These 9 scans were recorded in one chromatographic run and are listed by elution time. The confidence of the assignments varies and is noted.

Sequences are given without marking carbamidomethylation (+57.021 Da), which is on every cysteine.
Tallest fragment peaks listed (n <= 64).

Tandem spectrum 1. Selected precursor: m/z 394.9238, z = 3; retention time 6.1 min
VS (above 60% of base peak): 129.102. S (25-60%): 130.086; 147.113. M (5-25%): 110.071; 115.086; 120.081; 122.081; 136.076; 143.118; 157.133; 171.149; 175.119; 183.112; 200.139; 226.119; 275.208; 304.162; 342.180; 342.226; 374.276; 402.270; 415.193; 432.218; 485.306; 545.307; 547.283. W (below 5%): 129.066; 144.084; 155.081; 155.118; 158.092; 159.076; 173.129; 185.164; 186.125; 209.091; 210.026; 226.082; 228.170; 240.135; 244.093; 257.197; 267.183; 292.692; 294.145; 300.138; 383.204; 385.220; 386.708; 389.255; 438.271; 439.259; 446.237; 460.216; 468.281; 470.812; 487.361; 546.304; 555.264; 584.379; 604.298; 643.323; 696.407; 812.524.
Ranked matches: {"NKKPEVIVKK": 0.90}
Elemental formula: C54H99N15O14
Residues whose order the peaks leave open: N1-K2, P4-V6
Interpreted peaks: 129.102 [y(1)-H2O], 130.086 [y(1)-NH3], 147.113 [y(1)], 186.125 [b(3)^2], 226.119 [b(2)-NH3], 257.197 [y(2)-H2O], 275.208 [y(2)], 374.276 [y(3)], 470.812 [y(8)^2], 487.361 [y(4)], 696.407 [b(6)], 812.524 [y(7)]

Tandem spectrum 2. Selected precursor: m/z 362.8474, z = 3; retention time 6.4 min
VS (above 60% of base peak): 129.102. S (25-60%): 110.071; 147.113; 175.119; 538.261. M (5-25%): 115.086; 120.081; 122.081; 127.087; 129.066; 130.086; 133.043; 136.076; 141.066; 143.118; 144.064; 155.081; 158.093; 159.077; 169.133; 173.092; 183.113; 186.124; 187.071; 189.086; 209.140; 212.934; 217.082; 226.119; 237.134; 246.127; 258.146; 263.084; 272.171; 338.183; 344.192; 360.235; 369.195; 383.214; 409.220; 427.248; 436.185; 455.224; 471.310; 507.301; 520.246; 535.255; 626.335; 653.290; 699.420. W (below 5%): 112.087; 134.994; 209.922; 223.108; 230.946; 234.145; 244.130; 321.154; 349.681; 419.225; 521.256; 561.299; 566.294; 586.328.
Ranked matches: {"DGKPGPVCEK": 0.80}
Interpreted peaks: 129.102 [y(1)-H2O], 130.086 [y(1)-NH3], 133.043 [immonium C(cam)], 147.113 [y(1)], 258.146 [y(2)-H2O], 436.185 [y(3)], 455.224 [b(5)], 535.255 [y(4)]

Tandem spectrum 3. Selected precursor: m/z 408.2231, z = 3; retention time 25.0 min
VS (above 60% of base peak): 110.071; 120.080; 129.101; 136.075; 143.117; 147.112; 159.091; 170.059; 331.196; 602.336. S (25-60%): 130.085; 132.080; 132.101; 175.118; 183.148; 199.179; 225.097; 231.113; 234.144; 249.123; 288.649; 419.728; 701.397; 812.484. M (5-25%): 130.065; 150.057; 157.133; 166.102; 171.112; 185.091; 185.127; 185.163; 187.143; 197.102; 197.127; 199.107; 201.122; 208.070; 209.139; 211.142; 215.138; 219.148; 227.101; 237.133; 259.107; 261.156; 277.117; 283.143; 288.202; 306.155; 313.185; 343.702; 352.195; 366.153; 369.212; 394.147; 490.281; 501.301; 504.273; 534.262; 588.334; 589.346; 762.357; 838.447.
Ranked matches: not identified

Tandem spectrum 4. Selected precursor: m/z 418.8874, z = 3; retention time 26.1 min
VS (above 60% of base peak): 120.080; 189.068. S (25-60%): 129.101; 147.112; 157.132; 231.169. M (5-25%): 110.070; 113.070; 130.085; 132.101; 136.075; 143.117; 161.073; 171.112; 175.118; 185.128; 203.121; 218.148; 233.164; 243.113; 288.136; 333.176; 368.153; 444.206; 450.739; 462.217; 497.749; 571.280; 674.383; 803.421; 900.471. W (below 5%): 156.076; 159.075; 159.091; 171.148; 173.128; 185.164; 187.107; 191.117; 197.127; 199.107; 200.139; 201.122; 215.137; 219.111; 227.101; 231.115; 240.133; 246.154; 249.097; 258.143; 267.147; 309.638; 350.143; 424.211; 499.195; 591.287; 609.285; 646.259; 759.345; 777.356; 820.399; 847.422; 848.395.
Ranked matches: unidentified

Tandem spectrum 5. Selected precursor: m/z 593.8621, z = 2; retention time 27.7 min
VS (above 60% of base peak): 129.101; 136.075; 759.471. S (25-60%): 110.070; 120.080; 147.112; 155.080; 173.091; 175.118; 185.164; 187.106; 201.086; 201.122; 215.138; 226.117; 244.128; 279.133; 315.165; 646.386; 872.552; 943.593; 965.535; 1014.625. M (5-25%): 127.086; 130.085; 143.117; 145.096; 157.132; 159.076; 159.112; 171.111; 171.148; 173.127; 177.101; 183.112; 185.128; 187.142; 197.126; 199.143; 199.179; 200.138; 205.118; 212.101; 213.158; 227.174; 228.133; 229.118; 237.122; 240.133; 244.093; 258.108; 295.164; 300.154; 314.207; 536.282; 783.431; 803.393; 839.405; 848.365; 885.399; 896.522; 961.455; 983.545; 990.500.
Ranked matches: {"ATAALLTEKLR": 0.30, "ATAALITEKLR": 0.30, "ATAALITEKIR": 0.30}
Mass alone cannot separate the I and L versions.
Interpreted peaks (best match): 145.096 [a(2)], 155.080 [b(2)-H2O], 173.091 [b(2)], 175.118 [y(1)], 226.117 [b(3)-H2O], 244.128 [b(3)], 315.165 [b(4)], 646.386 [y(5)], 759.471 [y(6)], 872.552 [y(7)], 943.593 [y(8)], 1014.625 [y(9)]

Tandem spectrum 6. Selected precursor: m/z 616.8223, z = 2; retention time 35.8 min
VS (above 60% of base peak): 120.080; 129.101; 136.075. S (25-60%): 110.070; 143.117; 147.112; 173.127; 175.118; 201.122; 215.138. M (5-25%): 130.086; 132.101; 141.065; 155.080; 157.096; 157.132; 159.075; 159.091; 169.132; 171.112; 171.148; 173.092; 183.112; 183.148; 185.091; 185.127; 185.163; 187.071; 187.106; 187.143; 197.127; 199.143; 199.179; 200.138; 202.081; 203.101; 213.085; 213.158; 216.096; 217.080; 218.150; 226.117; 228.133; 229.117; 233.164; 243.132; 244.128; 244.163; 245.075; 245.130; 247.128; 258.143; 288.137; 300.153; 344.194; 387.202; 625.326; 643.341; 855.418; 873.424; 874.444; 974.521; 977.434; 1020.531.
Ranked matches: no peptide assigned

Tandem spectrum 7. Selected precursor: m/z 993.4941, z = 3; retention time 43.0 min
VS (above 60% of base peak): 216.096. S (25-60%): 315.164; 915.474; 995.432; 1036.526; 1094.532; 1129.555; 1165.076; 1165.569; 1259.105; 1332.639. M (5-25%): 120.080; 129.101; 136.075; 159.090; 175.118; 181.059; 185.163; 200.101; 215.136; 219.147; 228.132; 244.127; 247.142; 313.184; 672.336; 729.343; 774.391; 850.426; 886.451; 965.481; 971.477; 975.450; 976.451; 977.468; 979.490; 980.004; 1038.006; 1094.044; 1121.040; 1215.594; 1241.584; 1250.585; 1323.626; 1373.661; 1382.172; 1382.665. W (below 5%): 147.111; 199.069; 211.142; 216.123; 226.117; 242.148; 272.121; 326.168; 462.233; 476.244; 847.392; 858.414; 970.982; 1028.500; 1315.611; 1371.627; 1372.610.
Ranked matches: {"SQVFSTAADNQPSVEVNVLQGEREFAR": 0.90}
Elemental formula: C127H200N38O45
Residues whose order the peaks leave open: S1-Q2, P12-A26
Interpreted peaks: 120.080 [immonium F], 175.118 [y(1)], 199.069 [b(2)-NH3], 216.096 [b(2)], 219.147 [internal-VF-CO], 226.117 [internal-QP], 228.132 [internal-QV], 242.148 [internal-LQ], 244.127 [internal-TAA], 247.142 [internal-VF], 313.184 [internal-VNV], 315.164 [b(3)], 462.233 [b(4)], 847.392 [y(7)-NH3], 915.474 [y(16)^2], 970.982 [y(17)-NH3^2], 971.477 [y(17)-NH3^2 iso1], 975.450 [y(8)-NH3], 979.490 [y(17)^2], 1036.526 [y(18)^2], 1094.044 [y(19)^2], 1121.040 [y(20)-NH3^2], 1129.555 [y(20)^2], 1165.076 [y(21)^2], 1165.569 [y(21)^2 iso1], 1215.594 [y(22)^2], 1250.585 [y(23)-NH3^2], 1259.105 [y(23)^2], 1323.626 [y(24)-H2O^2], 1332.639 [y(24)^2], 1373.661 [y(25)-NH3^2], 1382.172 [y(25)^2], 1382.665 [y(25)^2 iso1]

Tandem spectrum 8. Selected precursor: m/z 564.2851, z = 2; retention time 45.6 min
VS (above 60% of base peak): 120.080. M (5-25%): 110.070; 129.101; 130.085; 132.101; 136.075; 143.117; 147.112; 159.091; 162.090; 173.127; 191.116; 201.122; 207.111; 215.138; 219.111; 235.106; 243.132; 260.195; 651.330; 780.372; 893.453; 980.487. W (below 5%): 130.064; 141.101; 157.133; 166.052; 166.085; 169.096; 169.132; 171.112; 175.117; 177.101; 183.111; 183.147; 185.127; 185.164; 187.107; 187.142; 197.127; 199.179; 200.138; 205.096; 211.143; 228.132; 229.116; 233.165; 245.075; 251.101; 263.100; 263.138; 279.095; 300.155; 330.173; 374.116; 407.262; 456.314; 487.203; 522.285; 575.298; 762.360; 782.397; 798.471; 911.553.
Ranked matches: {"ELTFDDFIK": 0.75}
Interpreted peaks: 120.080 [immonium F], 129.101 [y(1)-H2O], 130.085 [y(1)-NH3], 147.112 [y(1)], 215.138 [a(2)], 243.132 [b(2)], 260.195 [y(2)], 407.262 [y(3)], 522.285 [y(4)]

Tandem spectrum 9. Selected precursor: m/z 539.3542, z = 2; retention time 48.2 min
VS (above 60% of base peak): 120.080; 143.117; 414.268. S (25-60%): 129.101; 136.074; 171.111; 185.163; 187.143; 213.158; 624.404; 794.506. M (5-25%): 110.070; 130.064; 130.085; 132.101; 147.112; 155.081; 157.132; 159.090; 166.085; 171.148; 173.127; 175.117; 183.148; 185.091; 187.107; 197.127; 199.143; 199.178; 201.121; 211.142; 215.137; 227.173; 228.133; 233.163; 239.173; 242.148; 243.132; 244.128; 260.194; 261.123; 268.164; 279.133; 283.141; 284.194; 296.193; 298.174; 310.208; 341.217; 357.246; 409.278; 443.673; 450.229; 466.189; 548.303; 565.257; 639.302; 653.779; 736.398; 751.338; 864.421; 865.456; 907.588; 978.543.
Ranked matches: {"AVLGLPIPGIK": 0.95}
Elemental formula: C52H92N12O12
Residues whose order the peaks leave open: A1-V2, P6-I7, P8-G9
Interpreted peaks: 129.101 [y(1)-H2O], 130.085 [y(1)-NH3], 143.117 [a(2)], 147.112 [y(1)], 171.111 [b(2)], 260.194 [y(2)], 268.164 [internal-GLP], 284.194 [b(3)], 341.217 [b(4)], 414.268 [y(4)], 624.404 [y(6)], 794.506 [y(8)], 907.588 [y(9)]

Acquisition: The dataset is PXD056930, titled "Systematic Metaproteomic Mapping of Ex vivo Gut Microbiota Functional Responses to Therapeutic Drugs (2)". Experimental condition: organism: human gut metagenome; material: feces (ex vivo cultured gut microbiota). The protein sample was treated with trypsin for digestion. How were the spectra acquired? On Orbitrap Exploris 480, using HCD.